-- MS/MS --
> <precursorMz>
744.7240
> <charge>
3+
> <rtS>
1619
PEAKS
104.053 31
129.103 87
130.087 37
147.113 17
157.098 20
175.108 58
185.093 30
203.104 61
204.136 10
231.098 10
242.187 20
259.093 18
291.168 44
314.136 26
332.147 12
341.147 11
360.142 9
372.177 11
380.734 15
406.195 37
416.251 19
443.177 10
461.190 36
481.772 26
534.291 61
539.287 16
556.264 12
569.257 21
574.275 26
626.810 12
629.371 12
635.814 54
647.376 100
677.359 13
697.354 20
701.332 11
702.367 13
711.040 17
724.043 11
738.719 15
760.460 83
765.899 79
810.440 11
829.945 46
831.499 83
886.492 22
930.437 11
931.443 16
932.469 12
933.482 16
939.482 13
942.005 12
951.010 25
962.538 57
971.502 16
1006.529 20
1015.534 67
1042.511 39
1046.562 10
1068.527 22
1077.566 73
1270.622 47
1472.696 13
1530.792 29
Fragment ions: [(147.11, "y1 +K"), (204.14, "y2 +G"), (291.17, "y3 +S"), (406.20, "y4 +D"), (534.29, "y5 +K"), (647.38, "y6 +I"), (760.46, "y7 +I"), (380.73, "y7++"), (831.50, "y8 +A"), (416.25, "y8++"), (962.54, "y9 +M"), (481.77, "y9++"), (1077.57, "y10 +D"), (539.29, "y10++"), (1530.79, "y14"), (765.90, "y14++"), (829.95, "y15++ +K"), (886.49, "y16++ +L"), (951.01, "y17++ +E"), (1015.53, "y18++ +E"), (677.36, "y18+++"), (711.04, "y19+++ +T"), (203.10, "b2 +TT"), (332.15, "b3 +E"), (461.19, "b4 +E"), (574.28, "b5 +L"), (702.37, "b6 +K"), (1042.51, "b9 +PEN"), (1270.62, "b11 +ID"), (635.81, "b11++"), (701.33, "b12++ +M"), (1472.70, "b13 +A"), (971.50, "b17++"), (129.10, "y1-H2O"), (130.09, "y1-NH3"), (629.37, "y6-H2O"), (942.01, "y17-H2O++"), (1006.53, "y18-H2O++"), (185.09, "b2-H2O"), (314.14, "b3-H2O"), (443.18, "b4-H2O"), (556.26, "b5-H2O"), (626.81, "b11-H2O++"), (175.11, "a2"), (738.72, "precursor-H2O+++"), (231.10, "internal TE"), (242.19, "internal LK"), (259.09, "internal EE"), (341.15, "internal PEN"), (360.14, "internal TEE"), (372.18, "internal EEL"), (569.26, "internal PENID"), (104.05, "imm. M")]
Proposed peptide: TTEELKPENIDMAIIKDSGK
Probability: 0.99
PTMs: none
Molecular formula: C95H162N24O35S
Monoisotopic mass: 2231.1355 Da
Share of listed intensity explained: 91%
Cleavages seen: 17 of 19
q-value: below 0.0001
Protein's organism: Methanococcus maripaludis
Residues the ladder does not order: P7-N9

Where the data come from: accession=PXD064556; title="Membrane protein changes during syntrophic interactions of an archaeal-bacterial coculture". The study covers Nitratidesulfovibrio vulgaris str. Hildenborough and Methanococcus maripaludis S2. Sample conditions: material: whole cells; medium: CCMA medium, anaerobic, 37 °C; time: stationary phase. Digest: trypsin. Instrument and fragmentation method: Orbitrap Exploris 480, HCD.